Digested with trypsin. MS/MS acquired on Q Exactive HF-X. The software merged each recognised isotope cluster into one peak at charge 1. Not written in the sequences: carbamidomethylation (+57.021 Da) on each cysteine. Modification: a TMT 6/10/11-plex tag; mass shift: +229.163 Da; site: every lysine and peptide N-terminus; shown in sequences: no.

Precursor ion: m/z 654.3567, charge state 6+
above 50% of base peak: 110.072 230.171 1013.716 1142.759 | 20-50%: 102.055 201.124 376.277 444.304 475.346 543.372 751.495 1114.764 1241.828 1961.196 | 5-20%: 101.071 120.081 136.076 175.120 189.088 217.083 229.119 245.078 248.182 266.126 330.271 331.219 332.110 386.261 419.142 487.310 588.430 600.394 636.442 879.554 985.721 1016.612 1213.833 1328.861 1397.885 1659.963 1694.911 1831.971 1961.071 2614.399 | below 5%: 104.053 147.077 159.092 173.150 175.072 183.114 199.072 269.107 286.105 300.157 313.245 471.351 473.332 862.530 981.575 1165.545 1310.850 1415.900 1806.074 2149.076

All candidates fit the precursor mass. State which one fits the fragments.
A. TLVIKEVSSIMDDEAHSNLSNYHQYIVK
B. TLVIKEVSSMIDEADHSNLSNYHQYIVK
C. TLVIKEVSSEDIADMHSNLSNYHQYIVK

C fits best. Matches (b and y ions) = 16 for A, 16 for B and 18 for C.

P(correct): 99%
Explained peaks: Imm-Q at 101.071; Imm-E at 102.055; Imm-M at 104.053; Imm-H at 110.072; Imm-Y at 136.076; int SS-CO at 147.077; int SS at 175.072; int LS-H2O at 183.114; int SE-CO at 189.088; int SE-H2O at 199.072; int LS at 201.124; int SE at 217.083; int EV at 229.119; whole tag at 230.171; int ED at 245.078; int HQ at 266.126; int MH at 269.107; int DIA at 300.157; b(1) at 331.219; int SED at 332.110; y(1) at 376.277; int SSED at 419.142; b(2) at 444.304; int IK at 471.351; y(2) at 475.346; int KE at 487.310; b(3) at 543.372; y(3) at 588.430; int IKE at 600.394; y(4) at 751.495; y(5)-NH3 at 862.530; y(5) at 879.554; a(5) at 985.721; b(5) at 1013.716; y(6) at 1016.612; a(6) at 1114.764; b(6) at 1142.759; a(7) at 1213.833; b(7) at 1241.828; b(8)-H2O at 1310.850; b(8) at 1328.861; b(9)-H2O at 1397.885; b(9) at 1415.900; b(11) at 1659.963; y(12) at 1694.911; y(13) at 1831.971; precursor²⁺ at 1961.071; y(16) at 2149.076